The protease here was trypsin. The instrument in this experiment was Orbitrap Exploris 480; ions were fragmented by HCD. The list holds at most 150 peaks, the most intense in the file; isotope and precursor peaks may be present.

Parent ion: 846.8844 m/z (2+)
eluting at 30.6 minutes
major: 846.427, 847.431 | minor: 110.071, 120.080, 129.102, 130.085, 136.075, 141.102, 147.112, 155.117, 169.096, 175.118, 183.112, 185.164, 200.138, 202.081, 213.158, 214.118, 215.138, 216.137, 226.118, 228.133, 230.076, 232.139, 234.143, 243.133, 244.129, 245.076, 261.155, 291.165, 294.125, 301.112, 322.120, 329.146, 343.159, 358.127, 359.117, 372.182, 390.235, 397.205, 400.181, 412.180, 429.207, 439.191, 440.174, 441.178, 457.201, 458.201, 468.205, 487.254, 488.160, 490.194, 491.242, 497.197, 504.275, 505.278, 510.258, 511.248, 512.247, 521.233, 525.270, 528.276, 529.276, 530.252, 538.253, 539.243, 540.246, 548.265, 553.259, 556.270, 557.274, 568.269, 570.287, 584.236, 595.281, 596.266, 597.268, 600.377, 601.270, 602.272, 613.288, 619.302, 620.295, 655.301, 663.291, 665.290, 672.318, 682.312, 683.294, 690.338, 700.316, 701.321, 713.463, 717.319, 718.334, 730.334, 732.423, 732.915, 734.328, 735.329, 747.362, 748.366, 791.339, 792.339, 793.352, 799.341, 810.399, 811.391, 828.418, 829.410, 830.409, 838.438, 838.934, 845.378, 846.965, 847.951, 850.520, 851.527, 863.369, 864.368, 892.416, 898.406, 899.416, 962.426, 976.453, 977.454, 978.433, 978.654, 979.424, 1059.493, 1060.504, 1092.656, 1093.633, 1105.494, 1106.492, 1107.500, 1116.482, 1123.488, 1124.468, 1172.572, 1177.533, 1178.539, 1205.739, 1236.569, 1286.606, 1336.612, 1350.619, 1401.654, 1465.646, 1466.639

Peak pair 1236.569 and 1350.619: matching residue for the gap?
The match is asparagine (N): gap 114.050, residue mass 114.043.

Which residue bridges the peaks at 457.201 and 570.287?
Gap 113.086: leucine or isoleucine (L/I), residue mass 113.084.

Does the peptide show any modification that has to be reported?
Yes (oxidation on M6).

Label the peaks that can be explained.
147.112 → y1
261.155 → y2
491.242 → y4
548.265 → y5
663.291 → y6
734.328 → y7
863.369 → y8
976.453 → y9
1123.488 → y10
1236.569 → y11
1350.619 → y12
1465.646 → y13
228.133 → b2
343.159 → b3
457.201 → b4
570.287 → b5
717.319 → b6
129.102 → y1-H2O
130.085 → y1-NH3
244.129 → y2-NH3
372.182 → y3-H2O
530.252 → y5-H2O
1059.493 → y10-CH4SO
1172.572 → y11-CH4SO
439.191 → b4-H2O
440.174 → b4-NH3
553.259 → b5-NH3
200.138 → a2
429.207 → a4
490.194 → int DNIM[+15.9949]
441.178 → b4-NH3 M+1
458.201 → b4 M+1
735.329 → y7 M+1
864.368 → y8 M+1
977.454 → y9 M+1
1060.504 → y10-CH4SO M+1
1466.639 → y13 M+1

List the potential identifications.
  NIDNIM[+15.9949]IEADGTENK (0.99)

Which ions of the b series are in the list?
b2, b3, b4, b5 and b6.